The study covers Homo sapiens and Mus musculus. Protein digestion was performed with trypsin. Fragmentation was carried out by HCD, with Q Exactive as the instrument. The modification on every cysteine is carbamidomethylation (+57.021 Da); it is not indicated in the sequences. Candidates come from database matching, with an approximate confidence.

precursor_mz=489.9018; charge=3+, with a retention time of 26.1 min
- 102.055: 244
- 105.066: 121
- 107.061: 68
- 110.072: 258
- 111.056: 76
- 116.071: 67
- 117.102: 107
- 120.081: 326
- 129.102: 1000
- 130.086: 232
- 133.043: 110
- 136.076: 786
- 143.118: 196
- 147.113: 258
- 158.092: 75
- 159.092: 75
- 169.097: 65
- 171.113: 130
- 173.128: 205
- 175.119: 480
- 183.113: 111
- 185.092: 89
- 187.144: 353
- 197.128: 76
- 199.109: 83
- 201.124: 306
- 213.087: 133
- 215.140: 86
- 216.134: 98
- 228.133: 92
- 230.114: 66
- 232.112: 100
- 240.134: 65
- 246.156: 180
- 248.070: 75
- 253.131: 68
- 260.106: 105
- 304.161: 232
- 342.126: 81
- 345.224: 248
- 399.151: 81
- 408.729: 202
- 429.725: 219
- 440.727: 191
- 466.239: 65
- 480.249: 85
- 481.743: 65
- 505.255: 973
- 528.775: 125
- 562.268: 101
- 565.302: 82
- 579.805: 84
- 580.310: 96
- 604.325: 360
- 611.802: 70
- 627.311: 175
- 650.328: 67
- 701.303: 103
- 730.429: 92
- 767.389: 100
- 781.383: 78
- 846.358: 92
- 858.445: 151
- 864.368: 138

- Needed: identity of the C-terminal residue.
  R, arginine.

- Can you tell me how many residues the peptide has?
  13 residues in total.

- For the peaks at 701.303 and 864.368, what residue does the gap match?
  For a gap of 163.065, the match is tyrosine (Y), with residue mass 163.063.

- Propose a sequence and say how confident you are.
  SKPDEGSYVCVAR 0.98

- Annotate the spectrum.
  102.06 E immonium, 133.04 C(cam) immonium, 136.08 Y immonium, 158.09 y1-NH3+, 175.12 y1+, 199.11 b2-NH3+, 216.13 b2+, 246.16 y2+, 253.13 y4++, 345.22 y3+, 399.15 internal-PDEG, 505.26 y4+, 604.33 y5+, 701.30 b7+, 767.39 y6+, 846.36 b8-H2O+, 864.37 b8+